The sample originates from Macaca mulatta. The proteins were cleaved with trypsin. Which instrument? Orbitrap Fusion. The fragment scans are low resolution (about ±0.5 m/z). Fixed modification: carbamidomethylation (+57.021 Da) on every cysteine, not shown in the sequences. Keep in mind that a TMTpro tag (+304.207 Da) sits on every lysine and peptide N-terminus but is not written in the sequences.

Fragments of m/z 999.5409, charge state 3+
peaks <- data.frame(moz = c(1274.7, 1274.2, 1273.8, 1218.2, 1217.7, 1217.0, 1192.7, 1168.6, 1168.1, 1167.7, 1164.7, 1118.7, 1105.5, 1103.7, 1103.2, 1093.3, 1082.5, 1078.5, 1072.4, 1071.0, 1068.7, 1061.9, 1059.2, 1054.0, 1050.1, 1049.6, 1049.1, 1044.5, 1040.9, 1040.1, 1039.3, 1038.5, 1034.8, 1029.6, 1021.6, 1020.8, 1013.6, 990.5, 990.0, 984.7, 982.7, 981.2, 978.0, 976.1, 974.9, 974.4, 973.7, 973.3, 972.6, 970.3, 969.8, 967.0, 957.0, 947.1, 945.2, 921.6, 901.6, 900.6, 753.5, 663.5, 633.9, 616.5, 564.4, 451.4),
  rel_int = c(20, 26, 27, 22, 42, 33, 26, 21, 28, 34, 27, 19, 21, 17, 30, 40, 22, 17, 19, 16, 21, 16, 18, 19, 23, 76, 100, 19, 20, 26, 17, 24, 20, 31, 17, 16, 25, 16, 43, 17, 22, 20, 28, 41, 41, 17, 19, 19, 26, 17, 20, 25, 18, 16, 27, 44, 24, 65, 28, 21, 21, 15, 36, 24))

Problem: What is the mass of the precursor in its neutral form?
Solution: Computed: 2995.601 Da. Method: (m/z − 1.00728) × 3.

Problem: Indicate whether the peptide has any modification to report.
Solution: None to report.

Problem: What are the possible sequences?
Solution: VLVHFPPGDSYGMQGSVEEVLK [near certain, 99%]

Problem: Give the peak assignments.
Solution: 451.4 y1 +K; 564.4 y2 +L; 663.5 y3 +V; 921.6 y5 +EE; 1020.8 y6 +V; 1164.7 y8 +GS; 1049.1 y17²⁺; 616.5 b3 +VLV; 753.5 b4 +H; 900.6 b5 +F; 633.9 b9²⁺; 1038.5 b17²⁺; 1103.2 b18²⁺ +E; 1167.7 b19²⁺ +E; 1217.0 b20²⁺ +V; 1273.8 b21²⁺ +L; 1029.6 b17-H2O²⁺; 901.6 b5+i

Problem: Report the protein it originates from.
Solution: Alpha-mannosidase 2C1 (MAN2C1, I0FGW0), residues 420 to 441.

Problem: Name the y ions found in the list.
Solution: y1, y2, y3, y5, y6, y8 and y17.

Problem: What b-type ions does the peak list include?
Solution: b3, b4, b5, b9, b17, b18, b19, b20 and b21.